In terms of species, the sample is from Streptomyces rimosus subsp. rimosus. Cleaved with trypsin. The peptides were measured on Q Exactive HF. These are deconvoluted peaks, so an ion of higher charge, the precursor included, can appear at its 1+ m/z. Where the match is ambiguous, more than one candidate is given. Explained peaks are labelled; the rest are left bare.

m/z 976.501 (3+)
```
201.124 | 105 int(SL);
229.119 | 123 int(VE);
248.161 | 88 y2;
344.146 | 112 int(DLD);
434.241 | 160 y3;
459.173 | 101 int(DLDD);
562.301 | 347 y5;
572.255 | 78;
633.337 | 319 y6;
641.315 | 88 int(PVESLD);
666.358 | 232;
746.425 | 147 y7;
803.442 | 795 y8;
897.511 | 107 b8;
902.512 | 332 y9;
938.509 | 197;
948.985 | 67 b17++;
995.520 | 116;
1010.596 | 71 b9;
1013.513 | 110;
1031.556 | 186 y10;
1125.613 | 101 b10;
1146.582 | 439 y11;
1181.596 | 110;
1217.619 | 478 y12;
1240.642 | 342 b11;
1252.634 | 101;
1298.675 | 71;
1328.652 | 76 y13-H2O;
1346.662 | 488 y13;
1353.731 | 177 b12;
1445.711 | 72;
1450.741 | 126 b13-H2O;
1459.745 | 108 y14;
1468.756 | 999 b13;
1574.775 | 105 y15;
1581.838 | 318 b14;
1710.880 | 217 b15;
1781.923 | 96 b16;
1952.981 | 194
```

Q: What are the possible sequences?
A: KKPVESLDLDDLDIEADEVGLAGAWTK
Estimated confidence: secure, 99%

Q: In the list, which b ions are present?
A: b8, b9, b10, b11, b12, b13, b14, b15, b16 and b17.